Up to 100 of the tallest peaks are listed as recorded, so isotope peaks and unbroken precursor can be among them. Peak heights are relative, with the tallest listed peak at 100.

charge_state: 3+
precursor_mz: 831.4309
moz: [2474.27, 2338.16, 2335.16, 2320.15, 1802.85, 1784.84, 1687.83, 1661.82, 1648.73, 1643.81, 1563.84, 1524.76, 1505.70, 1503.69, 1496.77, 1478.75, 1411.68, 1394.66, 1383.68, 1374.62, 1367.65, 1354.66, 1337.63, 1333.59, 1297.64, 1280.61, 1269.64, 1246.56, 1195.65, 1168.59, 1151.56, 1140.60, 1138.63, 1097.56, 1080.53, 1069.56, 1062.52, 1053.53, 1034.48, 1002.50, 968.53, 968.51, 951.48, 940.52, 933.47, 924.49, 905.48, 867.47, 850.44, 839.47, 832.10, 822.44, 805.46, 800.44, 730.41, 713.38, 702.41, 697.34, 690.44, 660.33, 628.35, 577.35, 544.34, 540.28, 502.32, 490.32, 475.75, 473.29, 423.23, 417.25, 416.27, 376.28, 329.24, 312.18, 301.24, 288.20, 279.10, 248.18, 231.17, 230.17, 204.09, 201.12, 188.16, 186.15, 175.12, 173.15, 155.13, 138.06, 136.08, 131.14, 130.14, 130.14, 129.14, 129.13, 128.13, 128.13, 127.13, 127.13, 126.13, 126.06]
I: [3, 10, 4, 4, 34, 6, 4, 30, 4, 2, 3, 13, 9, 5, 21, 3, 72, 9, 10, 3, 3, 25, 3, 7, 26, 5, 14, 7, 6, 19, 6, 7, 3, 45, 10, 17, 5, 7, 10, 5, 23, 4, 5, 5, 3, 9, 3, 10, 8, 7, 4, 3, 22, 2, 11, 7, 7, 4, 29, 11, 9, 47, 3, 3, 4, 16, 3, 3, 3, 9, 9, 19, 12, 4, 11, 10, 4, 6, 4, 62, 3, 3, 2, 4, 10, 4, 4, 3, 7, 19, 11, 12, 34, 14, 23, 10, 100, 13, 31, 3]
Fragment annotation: y1 +K(tmt) 376.28; y2 +N 490.32; y3 +S 577.35; y4 +I 690.44; y5 +D 805.46; y6 +Y 968.53; y8 +GI 1138.63; y9 +G 1195.65; b3 +(tmt)-GTR 544.34; b5 +GE 730.41; b6 +H 867.47; b7 +T 968.51; b8 +E 1097.56; b9 +A 1168.59; b10 +E 1297.64; b11 +G 1354.66; b12 +G 1411.68; b13 +I 1524.76; b14 +Y 1687.83; b15 +D 1802.85; y2-NH3 473.29; b5-NH3 713.38; b6-NH3 850.44; b7-NH3 951.48; b7-H2O++ 475.75; b8-NH3 1080.53; b8-H2O++ 540.28; b9-NH3 1151.56; b10-NH3 1280.61; b11-NH3 1337.63; b12-NH3 1394.66; b12-H2O++ 697.34; b15-H2O 1784.84; a5 702.41; a6 839.47; a7 940.52; a8 1069.56; a9 1140.60; a10 1269.64; a12 1383.68; a13 1496.77; int. IS 201.12; int. YD 279.10; imm(Y) 136.08; cleaved tag 230.17; reporter ion 126.13; reporter ion 127.13; reporter ion 127.13; reporter ion 128.13; reporter ion 128.13; reporter ion 129.13; reporter ion 129.14; reporter ion 130.14; reporter ion 130.14; reporter ion 131.14; cleaved tag M+1 231.17
Peptide: (tmt)-GTRGEHTEAEGGIYDISNK(tmt)
Estimated probability: 0.99
Modified residues: a TMT 6/10/11-plex tag on the N-terminus and a TMT 6/10/11-plex tag on K19
Formula: C100[13C]8H172N28[15N]2O37
Cleavages seen: 15 of 18
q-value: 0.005
Observed mass: 2491.271 Da
Residues the ladder does not order: G1-R3, G4-E5

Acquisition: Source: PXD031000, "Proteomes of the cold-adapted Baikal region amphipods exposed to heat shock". Sample details: organism: Gammarus lacustris; material: whole body; mixed conditions: heat shock (24.6 °C, 24 h), control 6 °C before and after exposition, pooled reference. Enzymatic digestion was performed using trypsin. MS used: Q Exactive. Fragment peaks have been charge-reduced to 1+ wherever their charge could be determined.